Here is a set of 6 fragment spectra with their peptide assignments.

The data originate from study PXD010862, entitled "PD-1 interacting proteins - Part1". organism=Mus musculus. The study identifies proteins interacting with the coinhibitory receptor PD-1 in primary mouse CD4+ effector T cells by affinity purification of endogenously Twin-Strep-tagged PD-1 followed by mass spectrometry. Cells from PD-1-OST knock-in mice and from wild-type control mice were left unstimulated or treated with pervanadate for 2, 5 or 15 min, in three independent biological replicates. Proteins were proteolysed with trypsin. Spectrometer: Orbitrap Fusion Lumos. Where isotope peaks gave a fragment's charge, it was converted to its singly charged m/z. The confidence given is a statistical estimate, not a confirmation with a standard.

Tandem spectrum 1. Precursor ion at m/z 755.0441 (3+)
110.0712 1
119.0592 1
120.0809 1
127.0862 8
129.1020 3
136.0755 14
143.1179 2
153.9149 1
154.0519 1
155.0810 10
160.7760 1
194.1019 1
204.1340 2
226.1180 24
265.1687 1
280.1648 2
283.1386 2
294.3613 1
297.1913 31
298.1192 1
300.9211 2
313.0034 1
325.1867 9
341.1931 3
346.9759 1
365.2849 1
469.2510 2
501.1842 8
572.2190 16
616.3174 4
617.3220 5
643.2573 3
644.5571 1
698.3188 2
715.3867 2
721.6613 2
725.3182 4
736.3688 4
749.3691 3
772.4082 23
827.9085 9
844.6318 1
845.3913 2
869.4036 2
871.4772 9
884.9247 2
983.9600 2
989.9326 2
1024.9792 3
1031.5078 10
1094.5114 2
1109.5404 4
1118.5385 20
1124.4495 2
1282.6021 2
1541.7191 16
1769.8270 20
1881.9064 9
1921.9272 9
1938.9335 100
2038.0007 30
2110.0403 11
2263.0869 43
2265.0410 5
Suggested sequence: GPAVGIDLGTTYSC(cam)VGVFQHGK
Probability: 99%
Lower-ranked matches: n/a
PTMs: carbamidomethylation on C14 | Molecular formula: C100H155N27O31S | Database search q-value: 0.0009
Peaks accounted for: 204.1340: y2, 341.1931: y3, 469.2510: y4, 616.3174: y5, 715.3867: y6, 772.4082: y7, 871.4772: y8, 1031.5078: y9, 1118.5385: y10, 884.9247: y16++, 1881.9064: y17, 1938.9335: y18, 2038.0007: y19, 155.0810: b2, 226.1180: b3, 325.1867: b4, 129.1020: y1-H2O, 127.0862: a2, 297.1913: a4, 749.3691: p-NH3+++, 110.0712: imm. H, 120.0809: imm. F, 136.0755: imm. Y

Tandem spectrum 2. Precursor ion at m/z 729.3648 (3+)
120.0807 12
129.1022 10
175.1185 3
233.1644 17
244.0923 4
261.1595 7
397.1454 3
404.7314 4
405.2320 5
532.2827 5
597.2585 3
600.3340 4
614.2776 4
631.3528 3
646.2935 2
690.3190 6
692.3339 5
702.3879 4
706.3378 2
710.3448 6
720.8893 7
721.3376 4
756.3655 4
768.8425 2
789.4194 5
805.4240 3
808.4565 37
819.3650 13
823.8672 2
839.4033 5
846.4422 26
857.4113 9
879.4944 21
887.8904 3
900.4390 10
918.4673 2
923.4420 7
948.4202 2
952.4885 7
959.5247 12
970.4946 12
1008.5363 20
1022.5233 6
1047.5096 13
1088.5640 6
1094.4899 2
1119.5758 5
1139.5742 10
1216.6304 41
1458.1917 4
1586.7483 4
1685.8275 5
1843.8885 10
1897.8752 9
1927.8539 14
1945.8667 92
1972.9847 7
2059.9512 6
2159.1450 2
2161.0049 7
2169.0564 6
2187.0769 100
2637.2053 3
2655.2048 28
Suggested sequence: VDKSAVGFNEMEAPTTAYKK
Probability: 90%
Lower-ranked matches: n/a
PTMs: none | Molecular formula: C96H152N24O32S | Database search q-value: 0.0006
Peaks accounted for: 808.4565: y7, 404.7314: y7++, 879.4944: y8, 1008.5363: y9, 1139.5742: y10, 1586.7483: y14, 1685.8275: y15, 1843.8885: y17, 600.3340: b6, 918.4673: b9, 1047.5096: b10, 129.1022: y1-H2O, 756.3655: y13-H2O++, 120.0807: imm. F

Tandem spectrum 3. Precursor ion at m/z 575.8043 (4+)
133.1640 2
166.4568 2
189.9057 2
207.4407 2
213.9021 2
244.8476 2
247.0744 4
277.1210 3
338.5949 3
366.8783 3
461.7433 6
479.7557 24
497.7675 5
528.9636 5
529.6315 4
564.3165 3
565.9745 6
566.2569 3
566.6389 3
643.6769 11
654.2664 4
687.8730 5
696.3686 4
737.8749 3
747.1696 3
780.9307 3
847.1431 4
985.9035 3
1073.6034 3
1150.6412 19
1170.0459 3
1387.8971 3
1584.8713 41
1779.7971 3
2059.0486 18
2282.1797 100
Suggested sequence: QLMDVEPIHSDILLETYKR
Probability: 90%
Lower-ranked matches: n/a
PTMs: none | Molecular formula: C102H166N26O32S | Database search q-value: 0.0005
Peaks accounted for: 696.3686: y5, 1150.6412: y9, 687.8730: y11++, 1584.8713: y13, 528.9636: y13+++, 2059.0486: y17

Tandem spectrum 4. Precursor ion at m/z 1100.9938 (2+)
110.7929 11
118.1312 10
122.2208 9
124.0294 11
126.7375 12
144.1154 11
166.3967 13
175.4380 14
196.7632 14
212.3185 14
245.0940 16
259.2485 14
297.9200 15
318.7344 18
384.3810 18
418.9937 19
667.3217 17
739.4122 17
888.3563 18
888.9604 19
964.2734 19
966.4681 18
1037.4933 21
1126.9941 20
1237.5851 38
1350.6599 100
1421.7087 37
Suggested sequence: EMEENFALEAANYQDTIGR
Probability: 90%
Lower-ranked matches: n/a
PTMs: none | Molecular formula: C93H141N25O35S | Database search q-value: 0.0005
Peaks accounted for: 966.4681: y8, 1237.5851: y11, 1350.6599: y12, 1421.7087: y13, 667.3217: y12-NH3++

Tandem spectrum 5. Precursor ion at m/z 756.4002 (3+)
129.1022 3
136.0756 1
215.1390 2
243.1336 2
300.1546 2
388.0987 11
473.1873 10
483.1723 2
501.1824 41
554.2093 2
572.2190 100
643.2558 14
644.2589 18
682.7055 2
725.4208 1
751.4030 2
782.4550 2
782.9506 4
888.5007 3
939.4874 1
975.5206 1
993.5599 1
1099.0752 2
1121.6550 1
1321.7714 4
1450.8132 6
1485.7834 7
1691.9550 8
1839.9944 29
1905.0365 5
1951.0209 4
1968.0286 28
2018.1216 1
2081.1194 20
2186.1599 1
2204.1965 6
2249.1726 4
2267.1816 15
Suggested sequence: ADLEM(ox)QIESLKEELAYLKK
Probability: 90%
Lower-ranked matches: n/a
PTMs: oxidation on M5 | Molecular formula: C100H167N23O34S | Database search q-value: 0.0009
Peaks accounted for: 993.5599: y8, 1121.6550: y9, 1321.7714: y11, 1450.8132: y12, 782.4550: y13++, 1691.9550: y14, 1968.0286: y16, 2081.1194: y17, 300.1546: b3, 129.1022: y1-H2O, 1951.0209: y16-NH3, 975.5206: y16-H2O++, 2267.1816: p, 136.0756: imm. Y

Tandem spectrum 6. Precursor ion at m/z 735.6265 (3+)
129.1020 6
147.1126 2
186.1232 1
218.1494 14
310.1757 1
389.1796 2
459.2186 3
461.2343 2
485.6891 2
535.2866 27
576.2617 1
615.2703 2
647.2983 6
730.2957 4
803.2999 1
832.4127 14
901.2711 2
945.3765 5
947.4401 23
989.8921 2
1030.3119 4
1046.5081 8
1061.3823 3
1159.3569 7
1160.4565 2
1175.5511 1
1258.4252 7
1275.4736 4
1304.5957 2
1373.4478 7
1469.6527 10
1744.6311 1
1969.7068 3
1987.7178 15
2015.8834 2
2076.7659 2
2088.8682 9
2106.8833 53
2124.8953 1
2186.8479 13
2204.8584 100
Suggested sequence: KGTGDC(cam)S(ph)DEEVDGKADGADAK
Probability: 90%
Lower-ranked matches: KGT(ph)GDC(cam)SDEEVDGKADGADAK, probability 10%
These differ only in where the modification sits.
PTMs: carbamidomethylation on C6 and phosphorylation on S7 | Molecular formula: C82H134N25O42PS | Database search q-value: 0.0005
Peaks accounted for under the best match: 147.1126: y1, 218.1494: y2, 461.2343: y5, 576.2617: y6, 647.2983: y7, 832.4127: y9, 947.4401: y10, 1046.5081: y11, 1175.5511: y12, 1304.5957: y13, 2076.7659: y20, 186.1232: b2, 459.2186: b5, 901.2711: b8, 1030.3119: b9, 1159.3569: b10, 1258.4252: b11, 1373.4478: b12, 1744.6311: b16, 1987.7178: b19, 129.1020: y1-H2O, 989.8921: y20-H3PO4++, 803.2999: b8-H3PO4, 1061.3823: b10-H3PO4, 1160.4565: b11-H3PO4, 1275.4736: b12-H3PO4, 1969.7068: b19-H2O, 945.3765: b19-H3PO4++, 2204.8584: p